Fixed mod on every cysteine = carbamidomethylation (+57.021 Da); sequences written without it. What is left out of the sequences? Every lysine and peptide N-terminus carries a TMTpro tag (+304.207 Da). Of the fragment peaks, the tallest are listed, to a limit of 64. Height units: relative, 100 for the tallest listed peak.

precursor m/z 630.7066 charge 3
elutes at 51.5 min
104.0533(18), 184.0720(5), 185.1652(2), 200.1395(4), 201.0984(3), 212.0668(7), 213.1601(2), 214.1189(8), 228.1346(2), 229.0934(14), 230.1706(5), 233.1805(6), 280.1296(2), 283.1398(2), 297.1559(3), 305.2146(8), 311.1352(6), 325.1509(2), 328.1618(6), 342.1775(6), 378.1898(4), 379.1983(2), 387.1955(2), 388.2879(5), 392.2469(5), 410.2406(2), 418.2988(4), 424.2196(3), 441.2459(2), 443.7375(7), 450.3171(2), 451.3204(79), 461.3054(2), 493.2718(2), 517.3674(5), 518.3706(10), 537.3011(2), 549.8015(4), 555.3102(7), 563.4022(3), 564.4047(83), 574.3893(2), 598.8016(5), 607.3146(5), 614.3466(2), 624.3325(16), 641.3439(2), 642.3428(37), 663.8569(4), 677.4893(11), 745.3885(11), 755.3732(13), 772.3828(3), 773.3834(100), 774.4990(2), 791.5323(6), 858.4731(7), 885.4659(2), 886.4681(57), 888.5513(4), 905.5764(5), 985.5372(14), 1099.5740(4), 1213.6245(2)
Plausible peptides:
  SYSMIVNNLLK (prob. 0.99)
Theoretical neutral mass: 1889.0942 Da; Explained intensity: 82%; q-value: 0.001; Protein: Calcyclin-binding protein (CACYBP, Q9HB71); Protein positions: 124-134; Taxon: Homo sapiens
Peak labels: 451.3204 -> y(1) | 564.4047 -> y(2) | 677.4893 -> y(3) | 791.5323 -> y(4) | 905.5764 -> y(5) | 392.2469 -> b(1) | 555.3102 -> b(2) | 642.3428 -> b(3) | 773.3834 -> b(4) | 886.4681 -> b(5) | 985.5372 -> b(6) | 1099.5740 -> b(7) | 1213.6245 -> b(8) | 774.4990 -> y(4)-NH3 | 888.5513 -> y(5)-NH3 | 537.3011 -> b(2)-H2O | 624.3325 -> b(3)-H2O | 755.3732 -> b(4)-H2O | 614.3466 -> a(3) | 745.3885 -> a(4) | 858.4731 -> a(5) | 185.1652 -> internal IV-CO | 200.1395 -> internal NL-CO | 201.0984 -> internal NN-CO | 213.1601 -> internal IV | 214.1189 -> internal VN | 228.1346 -> internal NL | 229.0934 -> internal NN | 328.1618 -> internal VNN | 342.1775 -> internal NNL | 441.2459 -> internal IVNN | 104.0533 -> Imm-M | 305.2146 -> whole tag

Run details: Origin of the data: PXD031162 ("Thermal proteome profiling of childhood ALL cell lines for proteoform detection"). Derived from Homo sapiens. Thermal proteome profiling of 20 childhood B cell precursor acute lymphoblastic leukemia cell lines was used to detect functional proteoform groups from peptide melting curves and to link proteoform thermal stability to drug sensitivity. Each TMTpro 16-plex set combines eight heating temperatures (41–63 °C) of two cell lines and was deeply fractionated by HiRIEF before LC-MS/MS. Cells heated 3 min at 8 temperatures (41–63 °C), freeze-thaw lysis, soluble fraction digested with Lys-C/trypsin, TMTpro 16-plex labeled (two cell lines per set), HiRIEF fractionation (pI 3-10), nanoLC C18 on Q Exactive HF, DDA top5 HCD. Sample conditions: material: cells; health: childhood B cell precursor acute lymphoblastic leukemia; extract: soluble protein after heat treatment; fraction: 56. Protein digestion was performed with trypsin. The spectra come from Q Exactive HF, and fragmentation was by HCD.